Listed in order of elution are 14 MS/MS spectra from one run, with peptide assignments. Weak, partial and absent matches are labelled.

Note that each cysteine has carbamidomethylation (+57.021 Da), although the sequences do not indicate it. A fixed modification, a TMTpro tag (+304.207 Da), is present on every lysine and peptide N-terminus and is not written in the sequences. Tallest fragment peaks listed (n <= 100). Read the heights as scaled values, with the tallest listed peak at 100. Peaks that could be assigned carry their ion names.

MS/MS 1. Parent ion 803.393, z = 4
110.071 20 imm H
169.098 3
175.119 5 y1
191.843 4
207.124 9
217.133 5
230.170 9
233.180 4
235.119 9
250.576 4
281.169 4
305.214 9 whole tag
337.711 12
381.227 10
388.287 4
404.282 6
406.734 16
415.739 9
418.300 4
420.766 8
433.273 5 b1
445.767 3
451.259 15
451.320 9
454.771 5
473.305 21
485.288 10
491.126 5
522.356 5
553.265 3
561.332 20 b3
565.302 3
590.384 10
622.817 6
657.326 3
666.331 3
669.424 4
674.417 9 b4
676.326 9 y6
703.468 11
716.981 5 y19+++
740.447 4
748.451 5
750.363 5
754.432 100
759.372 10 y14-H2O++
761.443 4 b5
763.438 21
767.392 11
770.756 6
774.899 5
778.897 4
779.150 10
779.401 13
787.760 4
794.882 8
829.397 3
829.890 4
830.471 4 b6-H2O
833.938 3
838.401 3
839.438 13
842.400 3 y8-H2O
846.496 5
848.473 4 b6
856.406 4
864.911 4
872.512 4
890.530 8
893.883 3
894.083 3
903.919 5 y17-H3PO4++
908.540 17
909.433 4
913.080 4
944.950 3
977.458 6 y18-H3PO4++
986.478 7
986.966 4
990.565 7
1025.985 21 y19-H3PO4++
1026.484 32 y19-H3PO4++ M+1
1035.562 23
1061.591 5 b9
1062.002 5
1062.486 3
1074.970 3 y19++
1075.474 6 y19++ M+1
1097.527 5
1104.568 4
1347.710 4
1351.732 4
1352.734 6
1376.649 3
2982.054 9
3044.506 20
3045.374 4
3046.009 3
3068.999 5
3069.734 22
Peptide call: QAGLSSAAAPFS[+79.9663]SDSPRPTHPSPQ[+0.9840]SSTR via the M+1 peak (highly likely)
Mods: phosphorylation on S12 and deamidation on Q24 | Theoretical neutral mass: 3208.5111 Da | Bonds covered: 8 of 27 | From protein: Calmodulin-regulated spectrin-associated protein 2 (Camsap2, Q8C1B1) | Stretches of unproven order: A2-G3, P10-S22, P23-T27

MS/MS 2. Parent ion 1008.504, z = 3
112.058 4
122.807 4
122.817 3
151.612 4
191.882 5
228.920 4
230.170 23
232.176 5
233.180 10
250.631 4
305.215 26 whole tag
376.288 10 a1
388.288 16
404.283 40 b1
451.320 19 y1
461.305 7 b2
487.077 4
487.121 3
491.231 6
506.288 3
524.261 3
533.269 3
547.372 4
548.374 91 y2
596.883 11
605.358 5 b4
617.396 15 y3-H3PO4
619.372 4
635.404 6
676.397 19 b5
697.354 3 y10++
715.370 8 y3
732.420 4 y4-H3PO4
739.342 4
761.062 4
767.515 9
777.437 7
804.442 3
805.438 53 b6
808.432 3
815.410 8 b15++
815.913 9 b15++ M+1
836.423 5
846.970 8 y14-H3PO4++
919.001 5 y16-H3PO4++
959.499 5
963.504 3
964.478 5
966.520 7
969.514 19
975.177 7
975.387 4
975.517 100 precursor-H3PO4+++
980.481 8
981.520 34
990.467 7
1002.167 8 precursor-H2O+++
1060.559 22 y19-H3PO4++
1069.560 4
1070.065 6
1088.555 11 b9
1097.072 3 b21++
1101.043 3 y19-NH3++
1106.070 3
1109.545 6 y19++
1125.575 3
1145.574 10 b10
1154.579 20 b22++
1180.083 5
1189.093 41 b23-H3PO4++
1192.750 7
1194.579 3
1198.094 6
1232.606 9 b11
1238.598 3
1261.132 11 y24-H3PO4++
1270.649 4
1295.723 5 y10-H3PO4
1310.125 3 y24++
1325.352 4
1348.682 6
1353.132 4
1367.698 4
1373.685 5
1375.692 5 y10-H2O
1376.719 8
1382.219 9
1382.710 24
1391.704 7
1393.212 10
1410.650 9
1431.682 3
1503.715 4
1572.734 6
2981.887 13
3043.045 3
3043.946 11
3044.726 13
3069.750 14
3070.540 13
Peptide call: VGSGAEPGEGSPGSRPGPIQADS[+79.9663]PK via the M+1 peak (almost certain)
Mods: phosphorylation on S23 | Theoretical neutral mass: 3021.5054 Da | Bonds covered: 13 of 24 | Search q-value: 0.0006 | From protein: Protein FAM193B (Fam193b, Q3U2K0) | Stretches of unproven order: S3-G4, P7-E9, P12-R15, P16-A21

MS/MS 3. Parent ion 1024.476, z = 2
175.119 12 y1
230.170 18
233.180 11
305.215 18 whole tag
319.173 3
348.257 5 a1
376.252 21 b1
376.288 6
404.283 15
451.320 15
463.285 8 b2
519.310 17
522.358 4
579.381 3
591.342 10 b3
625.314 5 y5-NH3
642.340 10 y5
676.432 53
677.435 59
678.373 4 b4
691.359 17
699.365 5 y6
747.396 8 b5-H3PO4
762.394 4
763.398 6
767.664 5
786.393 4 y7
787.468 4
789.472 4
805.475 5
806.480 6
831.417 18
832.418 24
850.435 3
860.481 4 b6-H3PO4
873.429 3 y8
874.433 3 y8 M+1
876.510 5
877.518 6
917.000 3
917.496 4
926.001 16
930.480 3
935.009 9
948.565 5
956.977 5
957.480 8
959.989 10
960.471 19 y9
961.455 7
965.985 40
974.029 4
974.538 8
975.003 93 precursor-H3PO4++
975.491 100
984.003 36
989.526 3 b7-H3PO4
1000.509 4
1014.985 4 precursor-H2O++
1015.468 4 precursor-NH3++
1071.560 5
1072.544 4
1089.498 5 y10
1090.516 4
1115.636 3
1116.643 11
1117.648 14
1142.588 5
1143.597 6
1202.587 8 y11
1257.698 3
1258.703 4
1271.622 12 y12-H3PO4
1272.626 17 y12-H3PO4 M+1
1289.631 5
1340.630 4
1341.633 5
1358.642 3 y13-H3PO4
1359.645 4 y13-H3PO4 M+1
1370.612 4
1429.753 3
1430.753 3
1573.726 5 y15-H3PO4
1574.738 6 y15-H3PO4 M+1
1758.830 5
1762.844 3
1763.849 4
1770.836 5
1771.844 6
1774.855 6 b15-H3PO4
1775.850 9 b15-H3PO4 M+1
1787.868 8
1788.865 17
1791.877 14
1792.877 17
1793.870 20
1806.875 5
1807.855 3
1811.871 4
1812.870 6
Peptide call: ASQSS[+79.9663]LESSSGPPCIR via the M+1 peak (highly likely); else ASQS[+79.9663]SLESSSGPPCIR via the M+1 peak (less likely)
The doubt is over which residue is modified.
Mods: phosphorylation on S5 | Theoretical neutral mass: 2045.9414 Da | Bonds covered: 12 of 15 | From protein: Regulating synaptic membrane exocytosis protein 1 (Rims1, Q99NE5) | Stretches of unproven order: P12-I15

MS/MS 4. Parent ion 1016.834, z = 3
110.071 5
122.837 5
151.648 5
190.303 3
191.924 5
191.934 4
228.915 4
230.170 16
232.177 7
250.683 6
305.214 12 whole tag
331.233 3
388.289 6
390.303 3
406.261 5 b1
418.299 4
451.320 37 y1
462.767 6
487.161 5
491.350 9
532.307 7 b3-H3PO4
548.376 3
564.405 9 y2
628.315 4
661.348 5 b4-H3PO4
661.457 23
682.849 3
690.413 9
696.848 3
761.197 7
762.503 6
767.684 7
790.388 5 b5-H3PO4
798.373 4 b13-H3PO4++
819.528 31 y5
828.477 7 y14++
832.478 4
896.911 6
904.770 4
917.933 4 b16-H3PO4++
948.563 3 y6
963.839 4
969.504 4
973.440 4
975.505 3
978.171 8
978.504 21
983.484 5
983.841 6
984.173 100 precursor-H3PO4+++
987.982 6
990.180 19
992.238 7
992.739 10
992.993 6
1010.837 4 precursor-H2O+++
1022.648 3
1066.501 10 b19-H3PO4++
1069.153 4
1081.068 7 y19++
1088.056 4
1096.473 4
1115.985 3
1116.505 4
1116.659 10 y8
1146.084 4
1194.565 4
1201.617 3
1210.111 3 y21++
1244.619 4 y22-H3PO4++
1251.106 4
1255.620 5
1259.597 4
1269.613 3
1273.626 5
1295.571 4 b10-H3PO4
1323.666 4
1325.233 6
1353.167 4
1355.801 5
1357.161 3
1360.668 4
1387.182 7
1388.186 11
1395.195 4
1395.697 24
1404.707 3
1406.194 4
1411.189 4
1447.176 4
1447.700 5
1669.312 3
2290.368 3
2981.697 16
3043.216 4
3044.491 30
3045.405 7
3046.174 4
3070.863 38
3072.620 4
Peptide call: TGS[+79.9663]Q[+0.9840]EGTSMEGSRPAAPAEPGTLK (highly likely)
Mods: phosphorylation on S3 and deamidation on Q4 | Theoretical neutral mass: 3047.4768 Da | Bonds covered: 9 of 23 | From protein: Protein HID1 (Hid1, Q8R1F6) | Stretches of unproven order: G2-S3, Q4-E5, G6-E10, G11-A16, P17-A18, P20-T22

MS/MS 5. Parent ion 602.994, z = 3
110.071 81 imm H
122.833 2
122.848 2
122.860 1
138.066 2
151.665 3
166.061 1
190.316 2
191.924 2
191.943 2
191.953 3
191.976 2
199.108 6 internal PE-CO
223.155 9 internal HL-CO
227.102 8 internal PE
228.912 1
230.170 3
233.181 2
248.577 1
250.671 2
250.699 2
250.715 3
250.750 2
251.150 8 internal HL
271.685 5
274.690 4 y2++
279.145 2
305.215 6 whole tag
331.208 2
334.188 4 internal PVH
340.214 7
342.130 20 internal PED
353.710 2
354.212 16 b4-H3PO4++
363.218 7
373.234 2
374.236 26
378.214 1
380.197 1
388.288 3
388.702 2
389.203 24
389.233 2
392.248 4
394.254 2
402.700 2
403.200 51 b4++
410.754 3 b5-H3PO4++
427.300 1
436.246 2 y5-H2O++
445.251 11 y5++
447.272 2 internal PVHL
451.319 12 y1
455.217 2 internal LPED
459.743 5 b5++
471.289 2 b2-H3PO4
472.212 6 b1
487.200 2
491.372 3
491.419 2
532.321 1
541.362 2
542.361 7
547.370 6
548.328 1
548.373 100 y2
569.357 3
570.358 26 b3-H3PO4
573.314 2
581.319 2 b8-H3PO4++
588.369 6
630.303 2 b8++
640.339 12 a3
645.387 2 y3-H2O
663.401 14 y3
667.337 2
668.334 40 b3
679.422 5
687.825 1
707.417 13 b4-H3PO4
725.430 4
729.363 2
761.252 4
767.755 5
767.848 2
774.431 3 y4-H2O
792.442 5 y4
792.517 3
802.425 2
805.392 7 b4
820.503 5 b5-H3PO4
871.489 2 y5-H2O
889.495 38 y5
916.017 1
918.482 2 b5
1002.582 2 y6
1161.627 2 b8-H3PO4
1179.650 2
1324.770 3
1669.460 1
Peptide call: S[+79.9663]PVHLPEDPK (almost certain)
Mods: phosphorylation on S1 | Theoretical neutral mass: 1805.9574 Da | Bonds covered: 8 of 9 | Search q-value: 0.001 | From protein: La-related protein 4B (Larp4b, Q6A0A2) | Stretches of unproven order: P2-V3

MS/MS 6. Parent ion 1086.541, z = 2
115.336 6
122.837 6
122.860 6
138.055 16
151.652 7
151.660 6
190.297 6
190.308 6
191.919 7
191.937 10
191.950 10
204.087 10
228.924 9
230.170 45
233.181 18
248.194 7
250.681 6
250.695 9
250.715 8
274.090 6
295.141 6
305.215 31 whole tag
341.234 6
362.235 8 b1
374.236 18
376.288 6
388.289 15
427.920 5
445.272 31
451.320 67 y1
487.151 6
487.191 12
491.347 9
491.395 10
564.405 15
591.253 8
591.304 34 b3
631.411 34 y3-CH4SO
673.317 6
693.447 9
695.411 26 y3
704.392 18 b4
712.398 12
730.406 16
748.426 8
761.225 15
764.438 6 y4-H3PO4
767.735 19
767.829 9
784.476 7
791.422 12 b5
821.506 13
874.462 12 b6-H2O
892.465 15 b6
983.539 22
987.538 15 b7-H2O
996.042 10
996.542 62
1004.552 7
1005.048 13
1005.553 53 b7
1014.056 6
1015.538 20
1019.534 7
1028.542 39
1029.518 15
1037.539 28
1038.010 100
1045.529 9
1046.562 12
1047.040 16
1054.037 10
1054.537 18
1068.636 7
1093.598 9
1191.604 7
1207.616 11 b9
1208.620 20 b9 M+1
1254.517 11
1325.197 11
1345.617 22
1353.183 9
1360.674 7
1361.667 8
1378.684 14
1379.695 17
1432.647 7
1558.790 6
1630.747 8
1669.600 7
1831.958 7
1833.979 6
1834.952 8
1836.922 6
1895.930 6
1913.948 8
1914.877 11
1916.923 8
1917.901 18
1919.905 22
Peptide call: GNDLSTISDTS[+79.9663]PM[+15.9949]K via the M+2 peak (more likely than not)

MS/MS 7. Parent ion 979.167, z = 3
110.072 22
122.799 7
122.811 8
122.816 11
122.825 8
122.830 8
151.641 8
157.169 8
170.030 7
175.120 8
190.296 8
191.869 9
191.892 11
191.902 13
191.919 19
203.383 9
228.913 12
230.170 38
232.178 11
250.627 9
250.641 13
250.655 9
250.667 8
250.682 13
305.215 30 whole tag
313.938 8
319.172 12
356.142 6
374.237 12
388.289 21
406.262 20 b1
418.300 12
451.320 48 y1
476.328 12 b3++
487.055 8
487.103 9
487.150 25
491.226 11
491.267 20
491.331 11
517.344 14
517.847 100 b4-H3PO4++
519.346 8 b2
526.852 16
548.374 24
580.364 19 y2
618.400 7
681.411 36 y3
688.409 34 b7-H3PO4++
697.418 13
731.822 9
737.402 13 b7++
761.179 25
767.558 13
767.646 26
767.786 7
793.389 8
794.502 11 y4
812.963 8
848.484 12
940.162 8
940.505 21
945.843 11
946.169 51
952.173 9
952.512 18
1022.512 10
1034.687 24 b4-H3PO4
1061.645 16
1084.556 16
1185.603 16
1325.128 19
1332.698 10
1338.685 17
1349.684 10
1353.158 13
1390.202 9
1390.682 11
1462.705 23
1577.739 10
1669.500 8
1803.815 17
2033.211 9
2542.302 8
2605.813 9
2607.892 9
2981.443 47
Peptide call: TIKT[+79.9663]PEDGGYTCEITEK via the M+1 peak (highly likely)
Mods: phosphorylation on T4 | Theoretical neutral mass: 2933.4915 Da | Bonds covered: 8 of 16 | From protein: Microtubule-associated protein 1B (Map1b, P14873) | Stretches of unproven order: T4-D7, G8-E13

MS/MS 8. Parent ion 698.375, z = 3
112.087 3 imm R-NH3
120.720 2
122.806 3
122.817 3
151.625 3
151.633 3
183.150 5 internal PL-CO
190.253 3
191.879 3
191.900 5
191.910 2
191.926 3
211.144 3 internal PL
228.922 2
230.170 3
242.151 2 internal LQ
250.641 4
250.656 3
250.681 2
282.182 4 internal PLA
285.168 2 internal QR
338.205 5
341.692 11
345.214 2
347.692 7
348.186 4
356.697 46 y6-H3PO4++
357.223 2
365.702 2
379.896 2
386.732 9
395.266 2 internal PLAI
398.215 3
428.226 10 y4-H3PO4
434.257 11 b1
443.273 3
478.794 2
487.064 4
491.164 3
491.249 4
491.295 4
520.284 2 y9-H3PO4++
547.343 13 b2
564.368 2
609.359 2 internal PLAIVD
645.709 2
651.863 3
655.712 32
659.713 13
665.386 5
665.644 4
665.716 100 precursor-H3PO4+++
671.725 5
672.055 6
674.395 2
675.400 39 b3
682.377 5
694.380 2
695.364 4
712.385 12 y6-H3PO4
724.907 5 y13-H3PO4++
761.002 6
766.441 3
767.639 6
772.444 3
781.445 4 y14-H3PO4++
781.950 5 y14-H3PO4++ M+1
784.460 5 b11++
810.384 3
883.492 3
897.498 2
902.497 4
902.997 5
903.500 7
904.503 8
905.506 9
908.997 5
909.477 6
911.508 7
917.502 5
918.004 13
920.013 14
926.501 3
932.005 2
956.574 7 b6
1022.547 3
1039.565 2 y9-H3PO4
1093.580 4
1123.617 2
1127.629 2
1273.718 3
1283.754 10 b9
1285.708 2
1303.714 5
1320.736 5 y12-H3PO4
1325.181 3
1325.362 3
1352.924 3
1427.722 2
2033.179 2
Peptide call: ELQPLAIVDQRPS[+79.9663]SR (about even); else ELQPLAIVDQRPSS[+79.9663]R (about even)
The doubt is over which residue is modified.
From protein: Gap junction alpha-1 protein (Gja1, P23242)

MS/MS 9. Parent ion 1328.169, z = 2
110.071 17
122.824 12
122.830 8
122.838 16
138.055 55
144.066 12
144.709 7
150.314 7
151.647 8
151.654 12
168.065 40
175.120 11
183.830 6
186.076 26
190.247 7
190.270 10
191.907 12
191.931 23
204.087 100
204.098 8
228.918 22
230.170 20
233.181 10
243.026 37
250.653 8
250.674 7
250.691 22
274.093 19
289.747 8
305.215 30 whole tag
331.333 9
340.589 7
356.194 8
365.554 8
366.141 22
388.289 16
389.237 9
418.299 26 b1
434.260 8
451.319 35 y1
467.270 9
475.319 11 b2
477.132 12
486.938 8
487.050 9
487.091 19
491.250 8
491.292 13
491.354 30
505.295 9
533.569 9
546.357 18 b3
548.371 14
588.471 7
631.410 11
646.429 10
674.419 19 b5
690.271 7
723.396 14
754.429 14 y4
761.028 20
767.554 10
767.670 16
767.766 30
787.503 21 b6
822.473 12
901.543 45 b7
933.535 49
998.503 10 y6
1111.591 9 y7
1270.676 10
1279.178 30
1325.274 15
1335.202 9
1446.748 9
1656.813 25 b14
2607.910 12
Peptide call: LGAGALNPGS[+79.9663]YASLEDTSDK via the M+1 peak (about even); else LGAGALNPGSYAS[+79.9663]LEDTSDK via the M+1 peak (less likely); else LGAGALNPGSY[+79.9663]ASLEDTSDK via the M+1 peak (less likely)
The doubt is over which residue is modified.
From protein: CLIP-associating protein 2 (Clasp2, Q8BRT1)

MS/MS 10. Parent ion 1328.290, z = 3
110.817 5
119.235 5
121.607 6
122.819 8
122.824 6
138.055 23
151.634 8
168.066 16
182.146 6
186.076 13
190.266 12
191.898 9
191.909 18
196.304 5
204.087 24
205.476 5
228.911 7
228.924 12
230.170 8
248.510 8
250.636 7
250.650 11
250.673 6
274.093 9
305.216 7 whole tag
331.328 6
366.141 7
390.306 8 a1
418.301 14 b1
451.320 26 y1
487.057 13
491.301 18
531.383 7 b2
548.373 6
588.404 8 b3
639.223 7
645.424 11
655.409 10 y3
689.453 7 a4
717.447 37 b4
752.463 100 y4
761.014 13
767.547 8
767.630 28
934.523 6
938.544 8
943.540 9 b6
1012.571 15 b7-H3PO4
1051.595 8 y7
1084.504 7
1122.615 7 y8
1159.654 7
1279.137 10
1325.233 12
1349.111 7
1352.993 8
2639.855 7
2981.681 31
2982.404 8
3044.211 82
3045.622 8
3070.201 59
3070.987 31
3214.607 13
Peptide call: LLGEPES[+79.9663]PGTEGDASNGGCDTTTDLANGQPGFK via the M+2 peak (about even); else LLGEPES[+79.9663]PGTEGDASN[+0.9840]GGCDTTTDLANGQPGFK via the M+1 peak (less likely)
The extra dalton could be deamidation or an isotope peak.
From protein: Alpha-1B adrenergic receptor (Adra1b, P97717)

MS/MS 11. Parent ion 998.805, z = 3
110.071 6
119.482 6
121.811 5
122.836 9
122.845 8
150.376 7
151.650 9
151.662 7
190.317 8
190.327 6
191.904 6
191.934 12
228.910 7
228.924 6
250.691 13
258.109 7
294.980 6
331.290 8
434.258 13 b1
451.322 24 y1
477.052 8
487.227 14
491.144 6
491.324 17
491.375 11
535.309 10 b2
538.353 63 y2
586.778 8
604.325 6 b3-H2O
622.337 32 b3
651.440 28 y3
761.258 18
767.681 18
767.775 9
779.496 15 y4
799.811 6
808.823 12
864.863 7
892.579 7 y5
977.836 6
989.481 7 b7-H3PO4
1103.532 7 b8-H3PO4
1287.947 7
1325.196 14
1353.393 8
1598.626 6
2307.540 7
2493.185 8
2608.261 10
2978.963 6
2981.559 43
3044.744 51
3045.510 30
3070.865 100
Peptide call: ETSPS[+79.9663]SNNS[+79.9663]SEELSSTLQLSK via the M+1 peak (less likely); else ETSPS[+79.9663]SNNSS[+79.9663]EELSSTLQLSK via the M+1 peak (less likely); else ETSPS[+79.9663]SNNSSEELS[+79.9663]STLQLSK via the M+1 peak (less likely); else ETSPS[+79.9663]SNNSSEELSS[+79.9663]TLQLSK via the M+1 peak (less likely)
The doubt is over which residue is modified.

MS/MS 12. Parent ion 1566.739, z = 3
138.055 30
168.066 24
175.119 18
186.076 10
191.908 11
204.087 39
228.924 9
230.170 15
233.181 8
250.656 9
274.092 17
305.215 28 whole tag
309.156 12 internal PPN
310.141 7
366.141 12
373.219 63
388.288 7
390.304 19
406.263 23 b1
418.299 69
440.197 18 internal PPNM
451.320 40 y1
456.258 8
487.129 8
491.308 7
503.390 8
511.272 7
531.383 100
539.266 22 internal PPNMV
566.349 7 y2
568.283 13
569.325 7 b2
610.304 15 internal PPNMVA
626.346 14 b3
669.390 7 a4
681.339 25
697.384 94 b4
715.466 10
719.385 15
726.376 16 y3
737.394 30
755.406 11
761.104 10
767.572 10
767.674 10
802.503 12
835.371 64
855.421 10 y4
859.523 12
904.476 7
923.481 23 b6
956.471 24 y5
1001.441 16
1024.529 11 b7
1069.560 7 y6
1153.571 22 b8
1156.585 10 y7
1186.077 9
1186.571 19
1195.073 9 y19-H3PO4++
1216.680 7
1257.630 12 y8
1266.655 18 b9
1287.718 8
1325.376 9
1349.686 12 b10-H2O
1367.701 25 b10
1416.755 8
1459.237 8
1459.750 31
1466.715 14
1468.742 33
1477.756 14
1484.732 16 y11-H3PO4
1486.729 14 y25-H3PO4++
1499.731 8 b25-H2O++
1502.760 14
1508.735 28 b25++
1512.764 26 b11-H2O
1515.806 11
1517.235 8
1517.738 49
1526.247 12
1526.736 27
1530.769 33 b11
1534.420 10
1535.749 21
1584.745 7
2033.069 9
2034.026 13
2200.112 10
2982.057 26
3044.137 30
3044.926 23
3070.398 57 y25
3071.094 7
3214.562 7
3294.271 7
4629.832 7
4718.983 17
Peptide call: TYGAPETELTYPPNMVAAPLAEEEHVSS[+79.9663]ATSITECDK via the M+1 peak (about even); else TYGAPETELTYPPNMVAAPLAEEEHVS[+79.9663]SATSITECDK via the M+1 peak (about even); else TYGAPETELTYPPN[+0.9840]MVAAPLAEEEHVS[+79.9663]SATSITECDK (less likely)
From protein: Microtubule-associated protein 1A (Map1a, Q9QYR6)

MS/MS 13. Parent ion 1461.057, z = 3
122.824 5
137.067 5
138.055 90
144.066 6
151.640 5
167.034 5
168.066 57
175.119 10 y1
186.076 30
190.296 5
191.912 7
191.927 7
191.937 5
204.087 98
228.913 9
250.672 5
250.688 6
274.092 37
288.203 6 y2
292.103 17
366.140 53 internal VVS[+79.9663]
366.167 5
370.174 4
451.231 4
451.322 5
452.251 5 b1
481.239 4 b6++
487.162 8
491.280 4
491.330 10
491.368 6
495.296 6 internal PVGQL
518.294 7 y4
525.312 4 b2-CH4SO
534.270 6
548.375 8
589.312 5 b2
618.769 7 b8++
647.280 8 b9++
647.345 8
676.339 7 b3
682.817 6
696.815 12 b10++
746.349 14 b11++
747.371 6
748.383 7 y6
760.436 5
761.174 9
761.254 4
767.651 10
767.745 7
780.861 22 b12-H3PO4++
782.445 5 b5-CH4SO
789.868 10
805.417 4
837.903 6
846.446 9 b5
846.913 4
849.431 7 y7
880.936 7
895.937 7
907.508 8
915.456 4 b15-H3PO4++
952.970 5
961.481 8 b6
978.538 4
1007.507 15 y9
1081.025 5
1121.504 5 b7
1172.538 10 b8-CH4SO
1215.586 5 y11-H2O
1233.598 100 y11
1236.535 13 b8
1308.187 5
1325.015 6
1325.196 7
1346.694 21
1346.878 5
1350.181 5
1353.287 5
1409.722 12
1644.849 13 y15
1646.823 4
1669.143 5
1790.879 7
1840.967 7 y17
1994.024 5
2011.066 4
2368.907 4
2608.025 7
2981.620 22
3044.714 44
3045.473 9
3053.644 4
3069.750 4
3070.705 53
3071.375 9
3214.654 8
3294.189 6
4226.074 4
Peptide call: M[+15.9949]HSAVDCN[+0.9840]GVVS[+79.9663]LVGGPSALTSPVGQLLPEGTTTETEIR (highly likely)
Mods: oxidation on M1, deamidation on N8 and phosphorylation on S12 | Theoretical neutral mass: 4380.1191 Da | Bonds covered: 19 of 38 | From protein: Sodium channel protein type 2 subunit alpha (Scn2a, B1AWN6) | Stretches of unproven order: A4-V5, S12-S22, P23-V24, G25-L28, P29-E30, G31-T32, T34-E35, T36-E37

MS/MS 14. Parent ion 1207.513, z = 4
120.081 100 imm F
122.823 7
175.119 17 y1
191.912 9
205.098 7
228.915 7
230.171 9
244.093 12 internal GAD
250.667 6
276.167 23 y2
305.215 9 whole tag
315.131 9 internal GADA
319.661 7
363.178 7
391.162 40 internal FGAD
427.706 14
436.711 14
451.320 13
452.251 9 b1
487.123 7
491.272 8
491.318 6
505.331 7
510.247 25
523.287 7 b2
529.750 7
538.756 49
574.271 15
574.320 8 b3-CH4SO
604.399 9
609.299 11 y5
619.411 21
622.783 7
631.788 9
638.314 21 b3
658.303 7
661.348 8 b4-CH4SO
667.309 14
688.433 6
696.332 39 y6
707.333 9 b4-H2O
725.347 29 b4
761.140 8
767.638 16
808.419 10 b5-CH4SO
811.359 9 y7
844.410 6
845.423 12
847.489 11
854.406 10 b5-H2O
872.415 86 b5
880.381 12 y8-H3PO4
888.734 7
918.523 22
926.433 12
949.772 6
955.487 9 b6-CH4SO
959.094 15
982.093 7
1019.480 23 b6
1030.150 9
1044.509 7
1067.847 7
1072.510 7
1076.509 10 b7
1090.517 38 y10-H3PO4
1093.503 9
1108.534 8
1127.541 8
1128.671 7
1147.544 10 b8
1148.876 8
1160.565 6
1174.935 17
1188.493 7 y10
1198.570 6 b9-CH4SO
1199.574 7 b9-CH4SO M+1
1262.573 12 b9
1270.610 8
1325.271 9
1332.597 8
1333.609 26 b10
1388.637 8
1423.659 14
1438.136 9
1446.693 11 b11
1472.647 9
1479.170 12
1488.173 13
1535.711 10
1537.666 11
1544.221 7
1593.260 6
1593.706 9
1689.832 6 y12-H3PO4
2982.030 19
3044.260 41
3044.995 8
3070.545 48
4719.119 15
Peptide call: M[+15.9949]ADSFFGADAILES[+79.9663]PDDFSQHDQDKS[+79.9663]PLS[+79.9663]DSGFETR (more likely than not); else M[+15.9949]ADSFFGADAILESPDDFS[+79.9663]QHDQDKS[+79.9663]PLS[+79.9663]DSGFETR (less likely)
The doubt is over which residue is modified.
From protein: 480-kDa ankyrinG (Ank3, W6PPR4)

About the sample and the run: organism=Mus musculus. Proteins were proteolysed with trypsin. Spectra were acquired by HCD fragmentation; the instrument was Orbitrap Fusion.